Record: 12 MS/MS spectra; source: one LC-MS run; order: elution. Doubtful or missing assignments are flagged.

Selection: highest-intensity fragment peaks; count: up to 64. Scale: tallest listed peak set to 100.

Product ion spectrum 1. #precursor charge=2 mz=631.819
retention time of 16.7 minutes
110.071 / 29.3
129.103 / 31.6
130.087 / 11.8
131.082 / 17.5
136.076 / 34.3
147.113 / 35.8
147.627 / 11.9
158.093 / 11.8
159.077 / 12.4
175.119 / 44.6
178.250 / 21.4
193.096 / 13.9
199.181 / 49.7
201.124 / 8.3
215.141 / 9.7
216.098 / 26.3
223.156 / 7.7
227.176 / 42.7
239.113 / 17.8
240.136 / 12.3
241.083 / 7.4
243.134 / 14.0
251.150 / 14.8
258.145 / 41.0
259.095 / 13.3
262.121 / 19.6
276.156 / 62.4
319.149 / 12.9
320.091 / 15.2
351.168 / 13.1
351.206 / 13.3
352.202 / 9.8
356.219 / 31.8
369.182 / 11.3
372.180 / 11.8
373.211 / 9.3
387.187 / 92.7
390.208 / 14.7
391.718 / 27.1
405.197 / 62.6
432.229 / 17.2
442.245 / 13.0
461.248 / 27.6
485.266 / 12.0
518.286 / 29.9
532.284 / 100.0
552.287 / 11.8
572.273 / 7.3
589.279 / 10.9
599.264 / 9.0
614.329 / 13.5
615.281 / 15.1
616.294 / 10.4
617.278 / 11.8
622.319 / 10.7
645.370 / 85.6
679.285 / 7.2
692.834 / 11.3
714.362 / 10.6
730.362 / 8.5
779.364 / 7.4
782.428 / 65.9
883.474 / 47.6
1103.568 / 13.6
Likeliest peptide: SAGYTHLAAGSAR with an M+1 precursor
Estimated probability: 0.99
Identified fragments: 110.071 [imm(H)], 131.082 [a2], 136.076 [imm(Y)], 158.093 [y1-NH3], 159.077 [b2], 175.119 [y1], 216.098 [b3], 223.156 [HL-CO internal], 239.113 [TH internal], 251.150 [HL internal], 390.208 [y4], 391.718 [y8++], 442.245 [y9++], 461.248 [y5], 532.284 [y6], 552.287 [y11++], 589.279 [a6], 599.264 [b6-H2O], 617.278 [b6], 622.319 [precursor-H2O++], 645.370 [y7], 730.362 [b7], 782.428 [y8], 883.474 [y9], 1103.568 [y11]

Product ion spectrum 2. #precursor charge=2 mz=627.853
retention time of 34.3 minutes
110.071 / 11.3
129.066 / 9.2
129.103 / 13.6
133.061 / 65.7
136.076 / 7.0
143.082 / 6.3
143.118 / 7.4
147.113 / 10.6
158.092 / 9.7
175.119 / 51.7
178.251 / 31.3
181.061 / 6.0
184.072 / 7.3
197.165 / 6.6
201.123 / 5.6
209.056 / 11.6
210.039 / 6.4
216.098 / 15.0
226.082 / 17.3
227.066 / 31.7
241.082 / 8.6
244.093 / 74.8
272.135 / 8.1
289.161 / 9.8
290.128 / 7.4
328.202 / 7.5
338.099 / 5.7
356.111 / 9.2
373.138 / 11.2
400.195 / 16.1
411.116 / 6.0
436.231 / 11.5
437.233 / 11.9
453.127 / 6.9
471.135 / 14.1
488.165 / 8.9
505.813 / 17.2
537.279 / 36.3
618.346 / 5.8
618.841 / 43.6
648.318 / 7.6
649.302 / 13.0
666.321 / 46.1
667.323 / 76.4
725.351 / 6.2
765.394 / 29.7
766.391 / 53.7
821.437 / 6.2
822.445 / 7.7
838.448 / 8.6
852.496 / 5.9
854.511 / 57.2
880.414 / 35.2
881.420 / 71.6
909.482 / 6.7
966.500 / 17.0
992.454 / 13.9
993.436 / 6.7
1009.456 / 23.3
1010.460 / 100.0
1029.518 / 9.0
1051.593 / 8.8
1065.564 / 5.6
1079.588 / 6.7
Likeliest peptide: NERPEVLAGIR with an M+1 precursor
Estimated probability: 0.99
Identified fragments: 158.092 [y1-NH3], 175.119 [y1], 216.098 [a2], 226.082 [b2-H2O], 227.066 [b2-NH3], 244.093 [b2], 328.202 [y3-NH3], 400.195 [b3], 505.813 [y9++], 618.346 [precursor-H2O++], 618.841 [precursor-NH3++], 725.351 [b6], 838.448 [b7], 854.511 [y8], 909.482 [b8], 966.500 [b9], 1051.593 [a10], 1079.588 [b10]

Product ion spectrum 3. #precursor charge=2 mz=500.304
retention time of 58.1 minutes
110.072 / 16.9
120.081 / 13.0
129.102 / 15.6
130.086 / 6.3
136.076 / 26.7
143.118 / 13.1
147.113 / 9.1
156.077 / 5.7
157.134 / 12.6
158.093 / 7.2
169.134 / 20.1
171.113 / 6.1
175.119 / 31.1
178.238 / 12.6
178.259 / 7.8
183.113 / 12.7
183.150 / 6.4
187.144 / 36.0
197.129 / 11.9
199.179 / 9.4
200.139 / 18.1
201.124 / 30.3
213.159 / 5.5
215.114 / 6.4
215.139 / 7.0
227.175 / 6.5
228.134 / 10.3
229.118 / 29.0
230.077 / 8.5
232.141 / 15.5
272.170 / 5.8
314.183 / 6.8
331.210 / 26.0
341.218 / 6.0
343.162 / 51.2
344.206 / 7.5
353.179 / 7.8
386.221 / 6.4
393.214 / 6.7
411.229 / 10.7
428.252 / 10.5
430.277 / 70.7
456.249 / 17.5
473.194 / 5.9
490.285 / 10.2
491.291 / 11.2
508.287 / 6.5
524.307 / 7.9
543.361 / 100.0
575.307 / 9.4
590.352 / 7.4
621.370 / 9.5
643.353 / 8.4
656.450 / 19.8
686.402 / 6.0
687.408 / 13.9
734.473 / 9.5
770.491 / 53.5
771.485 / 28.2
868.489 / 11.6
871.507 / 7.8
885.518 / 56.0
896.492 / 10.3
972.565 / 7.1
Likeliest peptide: IDNLLVVGR with an M+1 precursor
Estimated probability: 0.99
Identified fragments: 158.093 [y1-NH3], 175.119 [y1], 199.179 [LL-CO internal], 200.139 [NL-CO internal], 201.124 [a2], 213.159 [LV internal], 215.114 [y2-NH3], 227.175 [LL internal], 228.134 [NL internal], 229.118 [b2], 230.077 [DN internal], 232.141 [y2], 314.183 [y3-NH3], 331.210 [y3], 341.218 [NLL internal], 343.162 [b3], 428.252 [a4], 430.277 [y4], 456.249 [b4], 491.291 [precursor-NH3++], 543.361 [y5], 656.450 [y6], 770.491 [y7], 868.489 [y8-NH3], 885.518 [y8]

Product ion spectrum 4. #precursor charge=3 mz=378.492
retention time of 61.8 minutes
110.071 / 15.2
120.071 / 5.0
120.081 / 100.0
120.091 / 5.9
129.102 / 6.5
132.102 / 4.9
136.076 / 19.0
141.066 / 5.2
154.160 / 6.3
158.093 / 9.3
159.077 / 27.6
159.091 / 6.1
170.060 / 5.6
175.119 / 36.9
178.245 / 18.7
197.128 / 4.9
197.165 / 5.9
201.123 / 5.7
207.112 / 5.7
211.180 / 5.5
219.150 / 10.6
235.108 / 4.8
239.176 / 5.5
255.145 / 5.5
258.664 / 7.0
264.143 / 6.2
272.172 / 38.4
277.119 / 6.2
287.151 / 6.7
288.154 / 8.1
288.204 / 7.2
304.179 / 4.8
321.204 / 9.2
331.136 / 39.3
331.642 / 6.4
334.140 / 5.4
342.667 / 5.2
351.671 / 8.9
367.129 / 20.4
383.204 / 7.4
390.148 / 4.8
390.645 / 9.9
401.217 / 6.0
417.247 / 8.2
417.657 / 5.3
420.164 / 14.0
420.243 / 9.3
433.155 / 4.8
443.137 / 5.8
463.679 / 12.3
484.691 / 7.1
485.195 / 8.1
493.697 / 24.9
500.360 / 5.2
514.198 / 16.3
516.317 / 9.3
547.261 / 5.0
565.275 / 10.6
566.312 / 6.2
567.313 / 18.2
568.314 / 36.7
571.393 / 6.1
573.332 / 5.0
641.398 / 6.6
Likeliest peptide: FFGDLDEPR + a calcium ion in place of two protons (+37.947 Da) (site open)
Estimated probability: 0.90
Identified fragments: 120.081 [imm(F)], 158.093 [y1-NH3], 175.119 [y1], 255.145 [y2-NH3], 272.172 [y2], 334.140 [y5++], 383.204 [y3-H2O], 401.217 [y3], 420.164 [y7++], 484.691 [y8-H2O++], 485.195 [y8-H2O++ isotope], 493.697 [y8++]

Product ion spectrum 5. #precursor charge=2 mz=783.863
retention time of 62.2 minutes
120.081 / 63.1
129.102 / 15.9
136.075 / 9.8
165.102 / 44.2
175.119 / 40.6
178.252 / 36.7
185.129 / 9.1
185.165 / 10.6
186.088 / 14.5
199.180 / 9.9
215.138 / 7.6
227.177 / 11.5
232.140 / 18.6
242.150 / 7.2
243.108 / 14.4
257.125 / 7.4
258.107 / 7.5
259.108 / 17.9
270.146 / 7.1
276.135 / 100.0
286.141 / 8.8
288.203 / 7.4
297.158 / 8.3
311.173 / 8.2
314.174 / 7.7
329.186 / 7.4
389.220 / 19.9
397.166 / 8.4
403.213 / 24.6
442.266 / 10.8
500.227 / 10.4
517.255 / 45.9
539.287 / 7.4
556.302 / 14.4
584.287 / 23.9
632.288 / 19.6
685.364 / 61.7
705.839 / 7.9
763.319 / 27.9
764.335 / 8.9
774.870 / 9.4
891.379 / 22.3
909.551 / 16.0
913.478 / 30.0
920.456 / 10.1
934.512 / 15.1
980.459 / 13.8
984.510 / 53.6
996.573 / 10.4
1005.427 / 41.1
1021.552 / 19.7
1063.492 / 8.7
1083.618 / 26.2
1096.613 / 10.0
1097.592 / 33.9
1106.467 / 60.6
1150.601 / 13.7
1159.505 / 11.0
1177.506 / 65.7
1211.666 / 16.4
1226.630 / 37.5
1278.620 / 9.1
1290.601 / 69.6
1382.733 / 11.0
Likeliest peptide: FQLATNQMDNPMR with an M+1 precursor
Estimated probability: 0.99
Identified fragments: 120.081 [imm(F)], 175.119 [y1], 185.129 [LA internal], 242.150 [QL internal], 243.108 [NQ internal], 259.108 [b2-NH3], 276.135 [b2], 389.220 [b3], 403.213 [y3], 500.227 [y4-NH3], 517.255 [y4], 632.288 [y5], 763.319 [y6], 891.379 [y7], 1005.427 [y8], 1106.467 [y9], 1159.505 [y10-H2O], 1177.506 [y10], 1290.601 [y11]

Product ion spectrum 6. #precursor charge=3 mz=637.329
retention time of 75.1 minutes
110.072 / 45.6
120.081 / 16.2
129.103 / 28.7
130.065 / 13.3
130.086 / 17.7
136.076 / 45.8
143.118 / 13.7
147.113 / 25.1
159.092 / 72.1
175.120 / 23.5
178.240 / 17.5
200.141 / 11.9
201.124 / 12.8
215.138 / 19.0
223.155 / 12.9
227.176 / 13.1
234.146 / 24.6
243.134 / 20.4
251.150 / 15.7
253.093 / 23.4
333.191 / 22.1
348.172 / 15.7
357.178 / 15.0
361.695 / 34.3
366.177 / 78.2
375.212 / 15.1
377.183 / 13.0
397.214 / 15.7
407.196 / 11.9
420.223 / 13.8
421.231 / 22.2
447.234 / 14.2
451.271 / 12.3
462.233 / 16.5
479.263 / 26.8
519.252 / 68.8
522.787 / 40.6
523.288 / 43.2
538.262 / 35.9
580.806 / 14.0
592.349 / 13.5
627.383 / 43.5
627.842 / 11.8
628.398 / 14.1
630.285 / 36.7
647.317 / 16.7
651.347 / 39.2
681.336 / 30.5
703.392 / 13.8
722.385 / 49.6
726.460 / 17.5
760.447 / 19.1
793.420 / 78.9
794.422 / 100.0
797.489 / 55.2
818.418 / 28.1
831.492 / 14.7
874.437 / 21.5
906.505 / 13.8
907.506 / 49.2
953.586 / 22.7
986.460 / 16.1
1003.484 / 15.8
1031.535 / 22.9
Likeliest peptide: HTAEVLAALENLQGGGNSK with an M+1 precursor
Estimated probability: 0.99
Identified fragments: 110.072 [imm(H)], 129.103 [y1-H2O], 130.086 [y1-NH3], 147.113 [y1], 234.146 [y2], 357.178 [LEN internal], 361.695 [b7++], 397.214 [b8++], 462.233 [y5], 519.252 [y6], 538.262 [b5], 630.285 [y7-NH3], 647.317 [y7], 651.347 [b6], 722.385 [b7], 793.420 [b8], 794.422 [b8 isotope], 874.437 [y9], 906.505 [b9], 907.506 [b9 isotope], 986.460 [y10-NH3], 1003.484 [y10]

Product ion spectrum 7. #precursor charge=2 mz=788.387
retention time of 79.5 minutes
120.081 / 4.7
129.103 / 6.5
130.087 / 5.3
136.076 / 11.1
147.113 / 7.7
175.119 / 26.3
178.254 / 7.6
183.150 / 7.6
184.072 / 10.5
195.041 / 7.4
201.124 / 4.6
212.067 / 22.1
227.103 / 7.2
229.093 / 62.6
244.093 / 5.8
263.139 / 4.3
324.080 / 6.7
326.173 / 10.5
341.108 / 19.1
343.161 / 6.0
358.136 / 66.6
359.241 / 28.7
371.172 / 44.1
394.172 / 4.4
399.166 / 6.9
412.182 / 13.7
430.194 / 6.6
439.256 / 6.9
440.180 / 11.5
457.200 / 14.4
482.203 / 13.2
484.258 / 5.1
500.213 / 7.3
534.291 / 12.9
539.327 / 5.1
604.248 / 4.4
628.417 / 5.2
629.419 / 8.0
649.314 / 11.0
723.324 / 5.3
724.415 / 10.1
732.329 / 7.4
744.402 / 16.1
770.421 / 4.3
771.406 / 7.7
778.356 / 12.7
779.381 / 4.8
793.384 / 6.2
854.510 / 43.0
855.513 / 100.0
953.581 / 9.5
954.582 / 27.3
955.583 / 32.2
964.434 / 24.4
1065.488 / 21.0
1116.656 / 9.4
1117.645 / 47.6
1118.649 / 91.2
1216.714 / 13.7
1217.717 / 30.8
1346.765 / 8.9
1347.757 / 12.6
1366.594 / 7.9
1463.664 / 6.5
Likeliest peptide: LPDGGWVADTPGFSR with an M+1 precursor
Estimated probability: 0.25
Identified fragments: 120.081 [imm(F)], 175.119 [y1], 183.150 [a2], 326.173 [b3], 779.381 [y7]

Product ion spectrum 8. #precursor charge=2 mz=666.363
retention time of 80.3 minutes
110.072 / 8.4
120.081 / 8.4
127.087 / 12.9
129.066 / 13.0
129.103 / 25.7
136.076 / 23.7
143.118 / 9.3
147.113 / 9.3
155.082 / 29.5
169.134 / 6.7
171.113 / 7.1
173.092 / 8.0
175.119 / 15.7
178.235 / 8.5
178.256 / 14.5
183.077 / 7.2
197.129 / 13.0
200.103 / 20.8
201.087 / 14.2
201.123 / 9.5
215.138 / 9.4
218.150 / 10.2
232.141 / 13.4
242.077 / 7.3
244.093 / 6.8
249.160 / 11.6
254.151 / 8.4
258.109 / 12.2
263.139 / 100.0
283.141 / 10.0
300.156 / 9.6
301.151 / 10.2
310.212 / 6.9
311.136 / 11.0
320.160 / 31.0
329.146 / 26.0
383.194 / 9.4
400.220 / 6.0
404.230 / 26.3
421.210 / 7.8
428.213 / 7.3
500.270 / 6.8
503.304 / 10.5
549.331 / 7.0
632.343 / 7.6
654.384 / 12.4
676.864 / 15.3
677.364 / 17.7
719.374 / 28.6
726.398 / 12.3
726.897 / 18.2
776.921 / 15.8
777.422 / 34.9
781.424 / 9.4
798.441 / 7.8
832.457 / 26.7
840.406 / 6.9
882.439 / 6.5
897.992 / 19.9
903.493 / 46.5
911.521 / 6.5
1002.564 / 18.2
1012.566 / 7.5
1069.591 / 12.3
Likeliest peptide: TDKPVIGSLTGPF
Estimated probability: 0.80
Identified fragments: 120.081 [imm(F)], 263.139 [y2], 310.212 [PVI internal], 320.160 [y3], 421.210 [y4], 654.384 [b6], 798.441 [b8], 911.521 [b9], 1012.566 [b10], 1069.591 [b11]

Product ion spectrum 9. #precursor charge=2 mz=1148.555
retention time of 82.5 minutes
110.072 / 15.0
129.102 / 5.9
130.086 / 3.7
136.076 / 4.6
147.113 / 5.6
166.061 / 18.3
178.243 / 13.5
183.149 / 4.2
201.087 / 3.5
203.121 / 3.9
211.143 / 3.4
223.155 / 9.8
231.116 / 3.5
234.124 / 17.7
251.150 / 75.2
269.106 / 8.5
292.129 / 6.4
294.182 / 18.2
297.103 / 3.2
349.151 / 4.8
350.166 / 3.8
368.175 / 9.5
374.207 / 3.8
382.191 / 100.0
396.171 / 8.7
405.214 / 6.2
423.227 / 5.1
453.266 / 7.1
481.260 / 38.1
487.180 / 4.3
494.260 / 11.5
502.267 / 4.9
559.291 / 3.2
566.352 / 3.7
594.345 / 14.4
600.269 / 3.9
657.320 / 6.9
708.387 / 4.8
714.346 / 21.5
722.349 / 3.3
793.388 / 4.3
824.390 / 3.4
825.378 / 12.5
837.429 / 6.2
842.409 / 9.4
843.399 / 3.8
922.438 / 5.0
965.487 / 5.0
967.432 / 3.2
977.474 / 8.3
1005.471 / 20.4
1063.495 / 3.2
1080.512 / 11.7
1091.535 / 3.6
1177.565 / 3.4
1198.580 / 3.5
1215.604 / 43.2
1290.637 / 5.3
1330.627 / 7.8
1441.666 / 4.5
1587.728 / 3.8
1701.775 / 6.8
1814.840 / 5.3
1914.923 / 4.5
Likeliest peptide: IHMVINEQDPIYQGYAEFK with an M+1 precursor
Estimated probability: 0.90
Identified fragments: 110.072 [imm(H)], 129.102 [y1-H2O], 130.086 [y1-NH3], 136.076 [imm(Y)], 147.113 [y1], 183.149 [PI-CO internal], 201.087 [AE internal], 203.121 [MV-CO internal], 211.143 [PI internal], 223.155 [a2], 231.116 [MV internal], 251.150 [b2], 269.106 [HM internal], 292.129 [YQ internal], 294.182 [y2], 349.151 [YQG internal], 368.175 [HMV internal], 374.207 [PIY internal], 382.191 [b3], 405.214 [y3-H2O], 423.227 [y3], 453.266 [a4], 481.260 [b4], 487.180 [NEQD internal], 494.260 [y4], 502.267 [PIYQ internal], 559.291 [PIYQG internal], 566.352 [a5], 594.345 [b5], 657.320 [y5], 708.387 [b6], 714.346 [y6], 722.349 [PIYQGY internal], 824.390 [y7-H2O], 825.378 [y7-NH3], 837.429 [b7], 842.409 [y7], 965.487 [b8], 1005.471 [y8], 1063.495 [b9-NH3], 1080.512 [b9], 1177.565 [b10], 1198.580 [y10-NH3], 1215.604 [y10], 1290.637 [b11], 1330.627 [y11], 1441.666 [y12-NH3], 1587.728 [y13], 1701.775 [y14], 1814.840 [y15]

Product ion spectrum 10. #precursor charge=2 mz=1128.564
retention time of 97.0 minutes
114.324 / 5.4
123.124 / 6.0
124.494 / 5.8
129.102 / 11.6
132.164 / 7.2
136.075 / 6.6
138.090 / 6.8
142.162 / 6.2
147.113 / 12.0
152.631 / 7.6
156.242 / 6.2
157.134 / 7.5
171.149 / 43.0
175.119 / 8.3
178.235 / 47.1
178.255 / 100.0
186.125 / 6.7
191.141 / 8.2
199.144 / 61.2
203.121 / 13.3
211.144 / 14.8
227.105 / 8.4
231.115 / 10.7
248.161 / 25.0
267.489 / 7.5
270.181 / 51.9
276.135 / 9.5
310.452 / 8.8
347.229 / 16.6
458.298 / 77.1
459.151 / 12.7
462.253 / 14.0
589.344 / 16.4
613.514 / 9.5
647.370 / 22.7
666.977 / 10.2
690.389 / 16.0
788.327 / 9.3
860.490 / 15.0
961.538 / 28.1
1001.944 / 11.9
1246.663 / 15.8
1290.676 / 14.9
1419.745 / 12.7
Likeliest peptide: MVGSDAFQETDITGITMPITK with an M+1 precursor
Estimated probability: 0.90
Identified fragments: 129.102 [y1-H2O], 147.113 [y1], 203.121 [a2], 231.115 [b2], 248.161 [y2], 458.298 [y4], 589.344 [y5], 690.389 [y6], 860.490 [y8], 961.538 [y9], 1290.676 [y12], 1419.745 [y13]

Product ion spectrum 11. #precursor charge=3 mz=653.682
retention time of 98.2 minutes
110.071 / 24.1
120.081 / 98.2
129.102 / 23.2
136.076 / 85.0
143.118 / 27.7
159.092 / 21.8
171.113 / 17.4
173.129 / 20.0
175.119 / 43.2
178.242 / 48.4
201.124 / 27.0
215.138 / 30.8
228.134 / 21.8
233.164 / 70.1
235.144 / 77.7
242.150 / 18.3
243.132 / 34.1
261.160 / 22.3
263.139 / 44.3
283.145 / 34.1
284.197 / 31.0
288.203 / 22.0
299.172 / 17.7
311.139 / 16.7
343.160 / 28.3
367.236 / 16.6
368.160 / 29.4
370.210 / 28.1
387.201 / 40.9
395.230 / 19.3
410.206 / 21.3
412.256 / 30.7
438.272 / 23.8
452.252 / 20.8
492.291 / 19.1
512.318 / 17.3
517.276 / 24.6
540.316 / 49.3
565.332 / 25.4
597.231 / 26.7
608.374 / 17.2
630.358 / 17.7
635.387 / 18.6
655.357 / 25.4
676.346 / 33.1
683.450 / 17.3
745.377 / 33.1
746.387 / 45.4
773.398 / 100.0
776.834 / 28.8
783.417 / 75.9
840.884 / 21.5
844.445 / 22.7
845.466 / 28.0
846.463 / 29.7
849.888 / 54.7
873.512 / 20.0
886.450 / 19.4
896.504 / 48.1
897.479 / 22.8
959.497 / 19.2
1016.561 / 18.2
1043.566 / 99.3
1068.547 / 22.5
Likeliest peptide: IEMVYHLLSVPGMAEIR with an M+1 precursor
Estimated probability: 0.90
Identified fragments: 110.071 [imm(H)], 136.076 [imm(Y)], 175.119 [y1], 215.138 [a2], 243.132 [b2], 288.203 [y2], 387.201 [y7++], 676.346 [y6], 773.398 [y7], 886.450 [b7], 959.497 [y9], 1068.547 [b9-H2O]

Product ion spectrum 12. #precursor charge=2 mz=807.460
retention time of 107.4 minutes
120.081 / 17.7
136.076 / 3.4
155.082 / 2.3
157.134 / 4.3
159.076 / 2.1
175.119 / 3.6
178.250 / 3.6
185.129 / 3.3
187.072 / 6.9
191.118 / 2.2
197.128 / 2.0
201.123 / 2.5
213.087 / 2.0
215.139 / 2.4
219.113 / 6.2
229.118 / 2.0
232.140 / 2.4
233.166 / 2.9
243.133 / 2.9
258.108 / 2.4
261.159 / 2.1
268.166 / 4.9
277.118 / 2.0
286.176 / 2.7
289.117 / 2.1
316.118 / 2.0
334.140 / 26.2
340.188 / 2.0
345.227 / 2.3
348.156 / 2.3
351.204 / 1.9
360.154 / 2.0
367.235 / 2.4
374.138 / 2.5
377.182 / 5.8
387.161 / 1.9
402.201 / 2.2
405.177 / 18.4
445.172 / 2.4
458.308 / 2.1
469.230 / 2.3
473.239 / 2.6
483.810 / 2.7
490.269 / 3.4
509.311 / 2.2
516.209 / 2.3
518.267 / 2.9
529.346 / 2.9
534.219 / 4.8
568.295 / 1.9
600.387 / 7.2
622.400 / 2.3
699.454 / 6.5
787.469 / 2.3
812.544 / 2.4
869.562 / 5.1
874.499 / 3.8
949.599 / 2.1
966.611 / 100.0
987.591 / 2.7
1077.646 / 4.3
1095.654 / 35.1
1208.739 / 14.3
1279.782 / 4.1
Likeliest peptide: GEFAIEPGLVAALLGR with an M+1 precursor
Estimated probability: 0.99
Identified fragments: 120.081 [imm(F)], 155.082 [PG internal], 157.134 [AI-CO internal], 159.076 [a2], 175.119 [y1], 185.129 [AI internal], 187.072 [b2], 191.118 [FA-CO internal], 215.139 [IE-CO internal], 219.113 [FA internal], 232.140 [y2], 243.133 [IE internal], 268.166 [PGL internal], 277.118 [EF internal], 334.140 [b3], 340.188 [IEP internal], 345.227 [y3], 348.156 [EFA internal], 367.235 [PGLV internal], 377.182 [a4], 405.177 [b4], 458.308 [y4], 483.810 [y10++], 490.269 [a5], 509.311 [PGLVAA internal], 518.267 [b5], 529.346 [y5], 600.387 [y6], 699.454 [y7], 812.544 [y8], 869.562 [y9], 966.611 [y10], 1077.646 [y11-H2O], 1095.654 [y11], 1208.739 [y12], 1279.782 [y13]

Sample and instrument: Sample: Moorella thermoacetica ATCC 39073. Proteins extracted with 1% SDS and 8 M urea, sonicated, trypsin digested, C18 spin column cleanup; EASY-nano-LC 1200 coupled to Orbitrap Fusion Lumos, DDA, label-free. For digestion, trypsin was used. The instrument was Orbitrap Fusion Lumos, and the fragmentation method was HCD.